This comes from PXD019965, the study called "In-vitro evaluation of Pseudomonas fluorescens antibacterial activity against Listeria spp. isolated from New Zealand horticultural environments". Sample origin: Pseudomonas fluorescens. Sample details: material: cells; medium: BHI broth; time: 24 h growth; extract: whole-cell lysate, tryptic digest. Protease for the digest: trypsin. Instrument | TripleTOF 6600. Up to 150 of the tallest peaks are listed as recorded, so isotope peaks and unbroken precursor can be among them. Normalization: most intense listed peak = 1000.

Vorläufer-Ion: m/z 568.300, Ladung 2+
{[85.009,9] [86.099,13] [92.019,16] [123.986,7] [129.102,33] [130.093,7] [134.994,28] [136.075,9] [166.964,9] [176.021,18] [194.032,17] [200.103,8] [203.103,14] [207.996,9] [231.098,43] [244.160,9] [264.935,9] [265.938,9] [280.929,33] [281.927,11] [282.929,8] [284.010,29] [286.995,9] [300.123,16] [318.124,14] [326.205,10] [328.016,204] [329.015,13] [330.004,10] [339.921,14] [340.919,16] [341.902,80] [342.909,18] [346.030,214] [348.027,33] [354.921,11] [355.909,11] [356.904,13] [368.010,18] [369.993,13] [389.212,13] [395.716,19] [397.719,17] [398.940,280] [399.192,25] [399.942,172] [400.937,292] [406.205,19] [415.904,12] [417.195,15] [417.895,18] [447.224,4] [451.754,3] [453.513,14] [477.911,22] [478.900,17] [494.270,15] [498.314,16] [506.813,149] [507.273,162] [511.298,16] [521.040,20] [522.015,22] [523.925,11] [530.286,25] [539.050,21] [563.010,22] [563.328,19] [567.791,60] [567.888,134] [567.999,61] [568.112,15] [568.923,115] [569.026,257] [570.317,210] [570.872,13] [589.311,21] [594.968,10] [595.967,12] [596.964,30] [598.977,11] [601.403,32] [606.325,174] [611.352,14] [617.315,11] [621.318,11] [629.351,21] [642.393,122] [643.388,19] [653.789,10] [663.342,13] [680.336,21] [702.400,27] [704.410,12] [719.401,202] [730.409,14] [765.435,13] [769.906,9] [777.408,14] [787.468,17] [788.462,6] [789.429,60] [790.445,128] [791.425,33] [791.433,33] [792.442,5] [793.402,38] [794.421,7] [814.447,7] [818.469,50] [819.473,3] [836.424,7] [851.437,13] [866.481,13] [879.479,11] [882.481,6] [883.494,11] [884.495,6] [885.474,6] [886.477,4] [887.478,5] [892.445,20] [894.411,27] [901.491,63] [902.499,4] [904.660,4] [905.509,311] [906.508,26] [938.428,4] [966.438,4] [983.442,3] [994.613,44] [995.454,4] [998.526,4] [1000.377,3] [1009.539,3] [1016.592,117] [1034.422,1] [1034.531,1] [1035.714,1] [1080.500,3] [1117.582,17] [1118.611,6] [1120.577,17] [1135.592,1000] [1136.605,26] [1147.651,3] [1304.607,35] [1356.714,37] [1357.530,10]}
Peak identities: 406.205 y(4)+, 606.325 y(6)+, 719.401 y(7)+, 818.469 y(8)+, 905.509 y(9)+, 1034.531 y(10)+, 231.098 b(2)+, 318.124 b(3)+, 417.195 b(4)+, 530.286 b(5)+, 629.351 b(6)+, 730.409 b(7)+, 300.123 b(3)-H2O+, 399.192 b(4)-H2O+, 611.352 b(6)-H2O+, 203.103 a(2)+, 702.400 a(7)+, 1135.592 precursor+, 86.099 imm(L/I), 819.473 y(8)+ iso1, 906.508 y(9)+ iso1, 1136.605 precursor+ iso1
Peptide call: TESVLVTGSSR 0.99
PTMs: none
Chemical formula: C46H82N14O19
Theoretical neutral mass: 1134.5881 Da
Intensity explained: 32%
Bond coverage: 7 of 10
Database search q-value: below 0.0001